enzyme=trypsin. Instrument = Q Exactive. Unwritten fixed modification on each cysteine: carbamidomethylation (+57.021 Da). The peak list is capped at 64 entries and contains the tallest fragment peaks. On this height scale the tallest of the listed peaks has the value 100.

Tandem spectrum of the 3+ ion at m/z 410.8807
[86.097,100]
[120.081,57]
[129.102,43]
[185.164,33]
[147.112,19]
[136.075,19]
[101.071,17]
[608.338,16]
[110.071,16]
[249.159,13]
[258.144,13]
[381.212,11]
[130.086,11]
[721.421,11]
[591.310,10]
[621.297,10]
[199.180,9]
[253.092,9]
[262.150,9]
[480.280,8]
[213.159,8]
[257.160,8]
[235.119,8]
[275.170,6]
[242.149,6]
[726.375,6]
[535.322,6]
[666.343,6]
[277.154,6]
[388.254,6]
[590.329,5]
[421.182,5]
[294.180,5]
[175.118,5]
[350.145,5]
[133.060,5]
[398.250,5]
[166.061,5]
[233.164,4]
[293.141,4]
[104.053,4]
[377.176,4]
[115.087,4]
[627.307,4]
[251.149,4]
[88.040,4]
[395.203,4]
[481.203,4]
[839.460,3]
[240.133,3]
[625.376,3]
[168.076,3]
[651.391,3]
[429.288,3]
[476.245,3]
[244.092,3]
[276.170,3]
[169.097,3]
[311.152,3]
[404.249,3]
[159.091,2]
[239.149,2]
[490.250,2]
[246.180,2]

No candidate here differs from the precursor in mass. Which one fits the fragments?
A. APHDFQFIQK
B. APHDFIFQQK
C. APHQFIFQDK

APHDFQFIQK (A).

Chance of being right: 0.99
Ion assignments: 147.112 [y1], 275.170 [y2], 388.254 [y3], 535.322 [y4], 169.097 [b2], 421.182 [b4], 129.102 [y1-H2O], 130.086 [y1-NH3], 257.160 [y2-H2O], 258.144 [y2-NH3], 350.145 [PHD internal], 86.097 [imm(L/I)], 88.040 [imm(D)], 101.071 [imm(Q)], 110.071 [imm(H)], 120.081 [imm(F)]
Likely also present: IIYIVHDEVK, charge 3, m/z 410.24; its peaks: 246.180 [y2], 490.250 [y4], 627.307 [y5], 726.375 [y6], 839.460 [y7]